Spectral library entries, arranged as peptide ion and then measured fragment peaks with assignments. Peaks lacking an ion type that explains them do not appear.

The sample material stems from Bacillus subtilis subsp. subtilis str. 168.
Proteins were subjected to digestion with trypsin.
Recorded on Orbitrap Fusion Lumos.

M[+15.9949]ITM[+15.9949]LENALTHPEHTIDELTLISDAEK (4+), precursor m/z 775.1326
```
* [187.144,11] int IT-CO
* [215.139,11] int IT
* [233.132,100] a2
* [249.090,11] int TM[+15.9949]
* [261.127,44] b2
* [347.193,18] y3
* [362.174,10] b3
* [462.219,16] y4
* [549.252,56] y5
* [584.607,6] b15+++
* [660.646,12] b17+++
* [662.335,84] y6
* [703.659,43] b18+++
* [741.354,19] b19+++
* [759.133,10] precursor-CH4SO++++
* [759.383,35] precursor-CH4SO++++ 13C
* [770.629,24] precursor-H2O++++
* [770.881,56] precursor-NH3++++
* [771.131,57] precursor-NH3++++ 13C
* [783.063,8] y21+++
* [801.384,9] b7-CH4SO
* [863.773,9] y23+++
* [876.468,99] y8
* [879.435,11] b23+++
* [946.468,57] y25+++
* [965.483,10] y17-H2O++
* [981.462,10] b17-H2O++
* [989.552,16] y9
* [990.466,11] b17++
* [1054.987,19] b18++
* [1111.527,9] b19++
* [1118.590,9] y10
* [1119.594,9] y10 13C
* [1153.547,17] b20-NH3++
* [1174.090,11] y21++
* [1233.622,30] y11
* [1238.611,13] y22++
* [1295.154,11] y23++
```
Reliability: confident

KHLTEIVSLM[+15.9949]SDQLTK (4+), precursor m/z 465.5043
```
* [248.160,13] y2
* [361.713,11] b6++
* [390.218,36] b10+++
* [411.248,18] b7++
* [419.702,16] y7++
* [449.505,27] precursor-CH4SO++++
* [449.756,14] precursor-CH4SO++++ 13C
* [454.764,25] b8++
* [461.002,36] precursor-H2O++++
* [461.252,57] precursor-NH3++++
* [489.303,14] y4
* [502.301,35] b9-H2O++
* [511.306,29] b9++
* [609.337,11] b5
* [691.362,100] y6
* [722.420,13] b6
* [820.388,11] y7-H2O
* [838.397,11] y7
* [890.509,12] b8-H2O
```
Reliability: confident

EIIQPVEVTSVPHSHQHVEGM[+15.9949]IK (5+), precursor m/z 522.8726
```
* [215.139,7] a2
* [225.123,7] b2-H2O
* [243.133,4] b2
* [326.171,9] int PVE
* [338.207,25] b3-H2O
* [415.217,4] y7++
* [466.266,17] b4-H2O
* [472.566,11] y12+++
* [479.241,5] y8++
* [484.277,23] b4
* [505.589,4] y13+++
* [519.271,6] precursor-H2O^5
* [519.470,8] precursor-NH3^5
* [534.599,15] y14+++
* [568.283,45] y15+++
* [601.305,33] y16+++
* [644.320,100] y17+++
* [659.819,5] y11++
* [676.347,6] y12-CH4SO++
* [677.345,7] y18+++
* [680.396,5] b6
* [708.346,44] y12++
* [708.847,49] y12++ 13C
* [709.694,11] y19+++
* [757.881,5] y13++
* [801.397,12] y14++
* [851.920,24] y15++
```
Reliability: confident